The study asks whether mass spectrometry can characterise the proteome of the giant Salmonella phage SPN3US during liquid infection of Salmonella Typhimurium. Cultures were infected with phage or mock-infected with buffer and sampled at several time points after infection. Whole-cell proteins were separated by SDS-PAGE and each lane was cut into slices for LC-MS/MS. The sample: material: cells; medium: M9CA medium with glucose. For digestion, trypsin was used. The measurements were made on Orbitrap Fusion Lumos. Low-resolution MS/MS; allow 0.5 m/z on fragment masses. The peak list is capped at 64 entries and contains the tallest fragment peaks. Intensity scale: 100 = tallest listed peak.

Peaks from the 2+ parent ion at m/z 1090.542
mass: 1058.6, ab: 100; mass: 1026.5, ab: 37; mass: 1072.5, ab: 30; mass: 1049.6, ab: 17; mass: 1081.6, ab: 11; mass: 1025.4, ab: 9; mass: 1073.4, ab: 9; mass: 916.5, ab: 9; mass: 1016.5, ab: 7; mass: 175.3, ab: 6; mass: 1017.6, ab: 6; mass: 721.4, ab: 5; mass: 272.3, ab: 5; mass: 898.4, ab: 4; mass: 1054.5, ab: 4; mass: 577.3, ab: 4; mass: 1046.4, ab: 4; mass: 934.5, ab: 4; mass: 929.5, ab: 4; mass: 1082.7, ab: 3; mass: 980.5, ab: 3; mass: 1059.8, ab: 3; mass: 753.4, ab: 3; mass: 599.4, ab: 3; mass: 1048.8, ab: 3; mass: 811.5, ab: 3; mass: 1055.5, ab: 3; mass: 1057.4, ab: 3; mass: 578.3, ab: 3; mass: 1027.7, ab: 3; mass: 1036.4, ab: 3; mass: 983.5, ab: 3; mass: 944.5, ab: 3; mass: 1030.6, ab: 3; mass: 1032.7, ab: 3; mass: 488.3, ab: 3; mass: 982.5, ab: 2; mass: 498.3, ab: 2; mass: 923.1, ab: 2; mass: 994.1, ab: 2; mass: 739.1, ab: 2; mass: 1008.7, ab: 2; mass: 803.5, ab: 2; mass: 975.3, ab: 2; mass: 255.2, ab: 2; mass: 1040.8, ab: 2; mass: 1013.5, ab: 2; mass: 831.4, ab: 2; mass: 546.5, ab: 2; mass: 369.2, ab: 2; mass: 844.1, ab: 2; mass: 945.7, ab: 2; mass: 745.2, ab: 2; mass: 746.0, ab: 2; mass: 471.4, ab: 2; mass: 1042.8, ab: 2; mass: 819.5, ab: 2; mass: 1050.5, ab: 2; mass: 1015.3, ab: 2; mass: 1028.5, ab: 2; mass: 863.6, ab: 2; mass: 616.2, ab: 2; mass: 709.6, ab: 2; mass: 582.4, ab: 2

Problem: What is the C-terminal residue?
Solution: R, arginine.

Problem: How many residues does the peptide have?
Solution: Length: 19 residues.

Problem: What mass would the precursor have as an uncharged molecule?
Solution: Take the m/z, subtract 1.00728, multiply what remains by 2, and you get 2179.069 Da.

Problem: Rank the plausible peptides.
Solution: EESEAEQAVARPHM(+15.99)TIIPR, probability 99%

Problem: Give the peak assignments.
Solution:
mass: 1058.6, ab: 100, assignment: ?; mass: 1026.5, ab: 37, assignment: b10-H2O or y18^2; mass: 1072.5, ab: 30, assignment: ?; mass: 1049.6, ab: 17, assignment: ?; mass: 1081.6, ab: 11, assignment: p-H2O^2; mass: 1025.4, ab: 9, assignment: ?; mass: 1073.4, ab: 9, assignment: ?; mass: 916.5, ab: 9, assignment: ?; mass: 1016.5, ab: 7, assignment: ?; mass: 175.3, ab: 6, assignment: y1; mass: 1017.6, ab: 6, assignment: ?; mass: 721.4, ab: 5, assignment: ?; mass: 272.3, ab: 5, assignment: y2; mass: 898.4, ab: 4, assignment: ?; mass: 1054.5, ab: 4, assignment: ?; mass: 577.3, ab: 4, assignment: ?; mass: 1046.4, ab: 4, assignment: ?; mass: 934.5, ab: 4, assignment: ?; mass: 929.5, ab: 4, assignment: ?; mass: 1082.7, ab: 3, assignment: ?; mass: 980.5, ab: 3, assignment: y8; mass: 1059.8, ab: 3, assignment: ?; mass: 753.4, ab: 3, assignment: ?; mass: 599.4, ab: 3, assignment: y5; mass: 1048.8, ab: 3, assignment: ?; mass: 811.5, ab: 3, assignment: ?; mass: 1055.5, ab: 3, assignment: ?; mass: 1057.4, ab: 3, assignment: ?; mass: 578.3, ab: 3, assignment: ?; mass: 1027.7, ab: 3, assignment: ?; mass: 1036.4, ab: 3, assignment: ?; mass: 983.5, ab: 3, assignment: ?; mass: 944.5, ab: 3, assignment: ?; mass: 1030.6, ab: 3, assignment: ?; mass: 1032.7, ab: 3, assignment: ?; mass: 488.3, ab: 3, assignment: ?; mass: 982.5, ab: 2, assignment: ?; mass: 498.3, ab: 2, assignment: y4; mass: 923.1, ab: 2, assignment: ?; mass: 994.1, ab: 2, assignment: ?; mass: 739.1, ab: 2, assignment: ?; mass: 1008.7, ab: 2, assignment: ?; mass: 803.5, ab: 2, assignment: b7; mass: 975.3, ab: 2, assignment: ?; mass: 255.2, ab: 2, assignment: y2-NH3; mass: 1040.8, ab: 2, assignment: ?; mass: 1013.5, ab: 2, assignment: ?; mass: 831.4, ab: 2, assignment: ?; mass: 546.5, ab: 2, assignment: ?; mass: 369.2, ab: 2, assignment: ?; mass: 844.1, ab: 2, assignment: ?; mass: 945.7, ab: 2, assignment: ?; mass: 745.2, ab: 2, assignment: ?; mass: 746.0, ab: 2, assignment: ?; mass: 471.4, ab: 2, assignment: ?; mass: 1042.8, ab: 2, assignment: ?; mass: 819.5, ab: 2, assignment: ?; mass: 1050.5, ab: 2, assignment: ?; mass: 1015.3, ab: 2, assignment: ?; mass: 1028.5, ab: 2, assignment: ?; mass: 863.6, ab: 2, assignment: ?; mass: 616.2, ab: 2, assignment: ?; mass: 709.6, ab: 2, assignment: ?; mass: 582.4, ab: 2, assignment: ?

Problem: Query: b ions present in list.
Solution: b7.

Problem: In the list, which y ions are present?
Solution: y1, y2, y4, y5 and y8.

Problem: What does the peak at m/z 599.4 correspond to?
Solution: The ion y5 gives the peak at m/z 599.4; it corresponds to the last 5 residues (TIIPR), charge 1+.